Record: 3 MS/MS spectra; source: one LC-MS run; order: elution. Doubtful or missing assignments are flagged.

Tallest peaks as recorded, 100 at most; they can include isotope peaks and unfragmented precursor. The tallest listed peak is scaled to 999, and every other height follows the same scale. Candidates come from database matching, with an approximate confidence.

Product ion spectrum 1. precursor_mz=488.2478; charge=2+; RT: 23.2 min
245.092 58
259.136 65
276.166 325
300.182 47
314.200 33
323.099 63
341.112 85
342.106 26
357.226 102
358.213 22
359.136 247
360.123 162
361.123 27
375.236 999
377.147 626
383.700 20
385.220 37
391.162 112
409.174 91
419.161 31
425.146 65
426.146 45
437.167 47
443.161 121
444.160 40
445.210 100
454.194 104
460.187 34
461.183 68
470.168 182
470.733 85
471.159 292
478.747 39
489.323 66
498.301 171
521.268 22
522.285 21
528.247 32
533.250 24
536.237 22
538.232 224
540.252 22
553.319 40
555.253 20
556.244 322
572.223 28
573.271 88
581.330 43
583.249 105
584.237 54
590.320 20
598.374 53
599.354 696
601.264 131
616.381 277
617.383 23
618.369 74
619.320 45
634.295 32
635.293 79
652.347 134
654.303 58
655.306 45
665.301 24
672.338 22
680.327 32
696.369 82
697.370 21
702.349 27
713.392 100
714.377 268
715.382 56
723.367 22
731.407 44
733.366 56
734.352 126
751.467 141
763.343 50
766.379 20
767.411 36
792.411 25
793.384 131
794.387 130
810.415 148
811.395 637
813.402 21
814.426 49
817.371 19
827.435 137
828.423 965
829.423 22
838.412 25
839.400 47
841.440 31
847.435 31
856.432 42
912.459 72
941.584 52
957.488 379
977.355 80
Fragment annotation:
* 276.166 = y2 +TR
* 375.236 = y3 +V
* 616.381 = y5 +QL
* 731.407 = y6 +D
* 828.423 = y7 +N[-17.0265]
* 245.092 = b2 +FN[-17.0265]
* 360.123 = b3 +D
* 601.264 = b5 +QL
* 357.226 = y3-H2O
* 358.213 = y3-NH3
* 598.374 = y5-H2O
* 599.354 = y5-NH3
* 300.182 = y5-NH3 2+
* 713.392 = y6-H2O
* 714.377 = y6-NH3
* 810.415 = y7-H2O
* 811.395 = y7-NH3
* 342.106 = b3-H2O
* 470.168 = b4-H2O
* 583.249 = b5-H2O
* 584.237 = b5-NH3
* 573.271 = a5
* 341.112 = internal N[-17.0265]DQ
* 454.194 = internal N[-17.0265]DQL
* 361.123 = b3 iso1
* 617.383 = y5 iso1
* 715.382 = y6-NH3 iso1
* 829.423 = y7 iso1
Rank 1: FN[-17.0265]DQLVTR
Confidence: 60%
Close rivals: FNDQ[-17.0265]LVTR, probability 5%
Measured neutral mass: 974.481 Da

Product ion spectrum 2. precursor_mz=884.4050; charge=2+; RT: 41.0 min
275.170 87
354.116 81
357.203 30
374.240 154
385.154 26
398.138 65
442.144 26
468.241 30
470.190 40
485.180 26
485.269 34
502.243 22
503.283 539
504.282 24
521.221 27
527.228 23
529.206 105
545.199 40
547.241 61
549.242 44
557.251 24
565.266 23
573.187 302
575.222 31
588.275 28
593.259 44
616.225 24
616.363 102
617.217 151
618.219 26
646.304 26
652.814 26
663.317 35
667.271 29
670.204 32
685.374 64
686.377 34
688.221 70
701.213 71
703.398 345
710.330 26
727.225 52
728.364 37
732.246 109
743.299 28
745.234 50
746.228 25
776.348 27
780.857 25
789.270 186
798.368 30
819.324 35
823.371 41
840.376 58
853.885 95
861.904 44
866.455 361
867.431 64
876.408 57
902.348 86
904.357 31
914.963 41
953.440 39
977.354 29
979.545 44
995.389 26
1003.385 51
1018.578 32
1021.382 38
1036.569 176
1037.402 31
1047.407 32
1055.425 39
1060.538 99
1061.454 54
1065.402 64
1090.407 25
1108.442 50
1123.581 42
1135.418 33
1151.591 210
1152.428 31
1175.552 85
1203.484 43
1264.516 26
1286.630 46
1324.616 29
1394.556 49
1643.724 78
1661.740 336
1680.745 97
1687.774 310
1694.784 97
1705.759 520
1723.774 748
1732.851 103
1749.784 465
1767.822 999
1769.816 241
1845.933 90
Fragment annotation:
* 275.170 = y2 +QK
* 374.240 = y3 +V
* 503.283 = y4 +E
* 616.363 = y5 +I
* 703.398 = y6 +S
* 866.455 = y7 +Y
* 979.545 = y8 +L
* 1036.569 = y9 +G
* 1151.591 = y10 +D
* 617.217 = b6
* 732.246 = b7 +D
* 789.270 = b8 +G
* 902.348 = b9 +L
* 1065.402 = b10 +Y
* 1152.428 = b11 +S
* 1394.556 = b13 +IE
* 485.269 = y4-H2O
* 685.374 = y6-H2O
* 710.330 = y12-H2O 2+
* 1047.407 = b10-H2O
* 504.282 = y4 iso1
* 618.219 = b6 iso1
* 686.377 = y6-H2O iso1
Rank 1: GATTDFDGLYSIEVQK and an aluminium ion in place of three protons (+23.958 Da), position not fixed by the fragments
Confidence: 90%
Measured neutral mass: 1766.795 Da

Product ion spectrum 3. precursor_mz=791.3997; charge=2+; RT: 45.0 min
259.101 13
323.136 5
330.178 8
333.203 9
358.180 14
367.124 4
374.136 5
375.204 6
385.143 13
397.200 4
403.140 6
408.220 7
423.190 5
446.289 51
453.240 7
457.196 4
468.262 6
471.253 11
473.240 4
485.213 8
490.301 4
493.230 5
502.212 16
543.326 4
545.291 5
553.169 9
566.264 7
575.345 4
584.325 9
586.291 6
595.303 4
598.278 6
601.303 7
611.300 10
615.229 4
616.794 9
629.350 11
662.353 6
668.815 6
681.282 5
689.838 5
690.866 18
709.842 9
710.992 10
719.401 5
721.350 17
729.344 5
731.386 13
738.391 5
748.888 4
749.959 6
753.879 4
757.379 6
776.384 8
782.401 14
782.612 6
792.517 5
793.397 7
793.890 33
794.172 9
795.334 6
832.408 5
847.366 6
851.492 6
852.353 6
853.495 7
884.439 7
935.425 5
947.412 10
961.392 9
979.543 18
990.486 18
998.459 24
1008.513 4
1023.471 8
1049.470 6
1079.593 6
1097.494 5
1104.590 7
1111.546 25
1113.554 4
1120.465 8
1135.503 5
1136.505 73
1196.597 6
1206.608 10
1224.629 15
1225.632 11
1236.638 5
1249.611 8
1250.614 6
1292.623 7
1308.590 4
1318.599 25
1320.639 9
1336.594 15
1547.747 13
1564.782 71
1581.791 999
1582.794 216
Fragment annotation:
* 446.289 = y4
* 998.459 = y8
* 1111.546 = y9 +L
* 1224.629 = y10 +I
* 662.353 = y11 2+ +V
* 690.866 = y12 2+ +G
* 259.101 = b3 +SNG
* 358.180 = b4 +V
* 471.253 = b5 +I
* 721.350 = b7 +LD[+21.9819]
* 1136.505 = b10 +NWD
* 1336.594 = b12 +LS
* 1206.608 = y10-H2O
* 453.240 = b5-H2O
* 1318.599 = b12-H2O
* 330.178 = a4
* 782.401 = p-H2O 2+
* 1581.791 = p
* 553.169 = internal D[+21.9819]NWD
* 1225.632 = y10 iso1
* 1582.794 = p iso1
Rank 1: SNGVILDNWDLSVK plus a sodium ion in place of a proton (+21.982 Da), site not determined
Confidence: 90%
Species: Flavobacterium johnsoniae | Measured neutral mass: 1580.785 Da

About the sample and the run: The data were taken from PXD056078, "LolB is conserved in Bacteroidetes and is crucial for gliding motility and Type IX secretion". Species sampled: Flavobacterium johnsoniae. Outer membrane fractions of Flavobacterium johnsoniae wild type and lolA1 or lolB1 deletion strains grown in rich CYE medium were compared by label-free proteomics. The aim was to see which outer membrane proteins and lipoproteins, especially gliding and Type IX secretion components, depend on LolA1 and LolB1. Enzyme: trypsin. The instrument used was timsTOF Pro.